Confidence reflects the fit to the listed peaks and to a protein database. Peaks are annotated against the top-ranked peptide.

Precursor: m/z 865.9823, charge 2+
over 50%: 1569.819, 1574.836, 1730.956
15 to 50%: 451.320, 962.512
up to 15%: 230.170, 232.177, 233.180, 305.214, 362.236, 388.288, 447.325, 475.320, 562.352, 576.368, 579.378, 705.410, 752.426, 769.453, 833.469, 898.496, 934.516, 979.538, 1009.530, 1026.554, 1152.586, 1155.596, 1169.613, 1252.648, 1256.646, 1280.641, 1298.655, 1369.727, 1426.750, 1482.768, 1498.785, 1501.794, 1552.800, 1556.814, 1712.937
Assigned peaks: 451.320 (y1 +K(tmtpro)) | 579.378 (y2 +Q) | 769.453 (y3 +W(kyn)) | 898.496 (y4 +E) | 1026.554 (y5 +Q) | 1155.596 (y6 +E) | 1256.646 (y7 +T) | 1369.727 (y8 +L) | 362.236 (b1 +(tmtpro)-G) | 475.320 (b2 +L) | 576.368 (b3 +T) | 705.410 (b4 +E) | 833.469 (b5 +Q) | 962.512 (b6 +E) | 1152.586 (b7 +W(kyn)) | 1280.641 (b8 +Q) | 562.352 (y2-NH3) | 752.426 (y3-NH3) | 1009.530 (y5-NH3) | 447.325 (a2) | 934.516 (a6) | 1252.648 (a8) | 1730.956 (precursor) | 305.214 (intact tag)
Best match: (tmtpro)-GLTEQEW(kyn)QK(tmtpro), very likely, 90%
Mods: a TMTpro tag on the N-terminus, oxidation to kynurenine on W7 and a TMTpro tag on K9
Formula: C64[13C]14H125N15[15N]4O24
Monoisotopic mass: 1729.9496 Da
Error: +0.3 ppm
Share of listed intensity explained: 57%
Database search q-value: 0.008
Source protein: Myoglobin (MB, A0A9F2N9H4)
Position in protein: 2-10
Protein's organism: Python bivittatus
Neutral mass: 1729.950 Da
Residues whose order the peaks leave open: none

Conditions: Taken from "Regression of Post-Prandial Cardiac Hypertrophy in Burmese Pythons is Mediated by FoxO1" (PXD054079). Sample origin: Python bivittatus. Conditions of this sample: material: heart ventricle tissue; mixed: pooled feeding timepoints (TMT multiplex). Proteolysis: trypsin. MS/MS acquired on Q Exactive HF-X. Where isotope peaks gave a fragment's charge, it was converted to its singly charged m/z.